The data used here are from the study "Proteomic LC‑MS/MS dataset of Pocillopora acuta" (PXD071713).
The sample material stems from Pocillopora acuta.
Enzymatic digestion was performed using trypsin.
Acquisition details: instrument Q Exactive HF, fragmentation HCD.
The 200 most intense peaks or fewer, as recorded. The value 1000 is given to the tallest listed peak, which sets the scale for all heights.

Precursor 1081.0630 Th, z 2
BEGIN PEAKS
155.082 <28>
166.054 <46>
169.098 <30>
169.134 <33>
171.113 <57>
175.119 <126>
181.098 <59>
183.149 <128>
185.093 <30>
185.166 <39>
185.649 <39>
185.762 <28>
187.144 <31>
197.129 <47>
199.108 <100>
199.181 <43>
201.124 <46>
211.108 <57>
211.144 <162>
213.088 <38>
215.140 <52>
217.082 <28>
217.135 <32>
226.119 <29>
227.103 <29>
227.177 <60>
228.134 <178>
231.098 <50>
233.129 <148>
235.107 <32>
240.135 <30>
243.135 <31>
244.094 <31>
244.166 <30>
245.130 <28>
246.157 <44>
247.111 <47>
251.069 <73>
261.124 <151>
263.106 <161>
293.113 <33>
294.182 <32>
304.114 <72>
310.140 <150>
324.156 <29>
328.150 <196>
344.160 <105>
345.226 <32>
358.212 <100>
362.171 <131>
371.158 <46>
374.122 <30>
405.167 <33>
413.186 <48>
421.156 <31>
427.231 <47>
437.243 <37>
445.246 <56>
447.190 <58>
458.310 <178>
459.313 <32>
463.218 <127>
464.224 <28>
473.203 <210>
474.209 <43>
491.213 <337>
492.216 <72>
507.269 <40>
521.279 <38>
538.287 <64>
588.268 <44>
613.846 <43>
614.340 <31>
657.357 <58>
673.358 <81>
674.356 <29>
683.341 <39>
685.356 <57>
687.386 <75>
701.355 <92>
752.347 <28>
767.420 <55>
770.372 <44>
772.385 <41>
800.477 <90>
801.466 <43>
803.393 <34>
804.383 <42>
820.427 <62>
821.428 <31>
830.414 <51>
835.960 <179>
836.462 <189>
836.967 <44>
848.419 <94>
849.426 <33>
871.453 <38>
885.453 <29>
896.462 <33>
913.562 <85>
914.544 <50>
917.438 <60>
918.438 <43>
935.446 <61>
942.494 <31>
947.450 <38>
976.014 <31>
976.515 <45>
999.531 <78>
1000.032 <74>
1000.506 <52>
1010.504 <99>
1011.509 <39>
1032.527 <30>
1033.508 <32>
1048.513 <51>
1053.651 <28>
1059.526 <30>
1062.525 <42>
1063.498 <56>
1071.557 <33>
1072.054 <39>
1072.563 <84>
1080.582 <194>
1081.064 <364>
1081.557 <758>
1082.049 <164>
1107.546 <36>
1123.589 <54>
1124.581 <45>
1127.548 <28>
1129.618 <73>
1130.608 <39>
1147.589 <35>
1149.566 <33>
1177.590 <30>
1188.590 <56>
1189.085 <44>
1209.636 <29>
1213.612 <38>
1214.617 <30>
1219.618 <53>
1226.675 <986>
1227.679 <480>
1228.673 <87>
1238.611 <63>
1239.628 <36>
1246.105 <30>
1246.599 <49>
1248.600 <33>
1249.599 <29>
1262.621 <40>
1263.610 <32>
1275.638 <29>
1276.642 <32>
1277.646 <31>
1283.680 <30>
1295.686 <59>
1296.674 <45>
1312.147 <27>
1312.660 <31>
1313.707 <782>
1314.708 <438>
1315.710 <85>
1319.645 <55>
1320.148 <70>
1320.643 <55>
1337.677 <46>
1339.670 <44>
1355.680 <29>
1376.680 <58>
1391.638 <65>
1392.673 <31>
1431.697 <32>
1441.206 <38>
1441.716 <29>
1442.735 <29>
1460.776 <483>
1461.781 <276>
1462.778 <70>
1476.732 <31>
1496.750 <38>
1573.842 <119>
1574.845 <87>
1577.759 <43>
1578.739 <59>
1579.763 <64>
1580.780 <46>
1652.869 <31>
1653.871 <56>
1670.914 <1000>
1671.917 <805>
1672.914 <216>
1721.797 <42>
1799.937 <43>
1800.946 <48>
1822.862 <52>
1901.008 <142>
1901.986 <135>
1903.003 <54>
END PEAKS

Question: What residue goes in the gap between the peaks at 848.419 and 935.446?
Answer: A residue mass of 87.032, that of serine (S), matches the observed gap of 87.027.

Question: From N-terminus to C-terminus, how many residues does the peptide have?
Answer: 19 residues in total.

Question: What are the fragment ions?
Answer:
y1 +R: 175.119
y2 +A: 246.157
y3 +V: 345.226
y4 +L: 458.310
y6 +ND: 687.386
y10: 1129.618
y11 +P: 1226.675
y11^2: 613.846
y12 +S: 1313.707
y12^2: 657.357
y13 +F: 1460.776
y14 +L: 1573.842
y15 +P: 1670.914
y15^2: 835.960
y16 +E: 1799.937
y17 +T: 1901.008
y18^2 +P: 999.531
b2 +YP: 261.124
b3 +T: 362.171
b4 +E: 491.213
b5 +P: 588.268
b6 +L: 701.355
b7 +F: 848.419
b8 +S: 935.446
y11-NH3: 1209.636
y12-H2O: 1295.686
y12-NH3: 1296.674
y15-NH3: 1653.871
y17-NH3^2: 942.494
b3-H2O: 344.160
b4-H2O: 473.203
b6-H2O: 683.341
b7-H2O: 830.414
b8-H2O: 917.438
a2: 233.129
a4: 463.218
a6: 673.358
a7: 820.427
prec-NH3^2: 1072.563
prec^2: 1081.064
internal VA: 171.113
internal PT-H2O: 181.098
internal PL-CO: 183.149
internal SP: 185.093
internal PT: 199.108
internal IL-CO: 199.181
internal PL: 211.144
internal TE-H2O: 213.088
internal EI-CO: 215.140
internal SE: 217.082
internal EP: 227.103
internal IL: 227.177
internal LN: 228.134
internal TE: 231.098
internal FS: 235.107
internal EI: 243.135
internal PTE-H2O: 310.140
internal PTE: 328.150
internal PLF: 358.212
internal PLFS: 445.246
internal PTEPL: 538.287
internal PTEPLF: 685.356
y4 isotope: 459.313
a4 isotope: 464.224
b4-H2O isotope: 474.209
b4 isotope: 492.216
a6 isotope: 674.356
a7 isotope: 821.428
y15^2 isotope: 836.462
y15^2 2nd isotope: 836.967
b7 isotope: 849.426
b8-H2O isotope: 918.438
y18^2 isotope: 1000.032
prec^2 isotope: 1081.557
prec^2 2nd isotope: 1082.049
y11 isotope: 1227.679
y11 2nd isotope: 1228.673
y12 isotope: 1314.708
y12 2nd isotope: 1315.710
y13 isotope: 1461.781
y13 2nd isotope: 1462.778
y14 isotope: 1574.845
y15 isotope: 1671.917
y15 2nd isotope: 1672.914
y16 isotope: 1800.946

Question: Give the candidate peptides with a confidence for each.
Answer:
* YPTEPLFSPSEILNDLVAR [0.99]

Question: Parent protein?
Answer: Hydroxyacyl-coenzyme A dehydrogenase, mitochondrial (pdam_00009464, A0A3M6TGA8, Pocillopora damicornis), residues 297 to 315.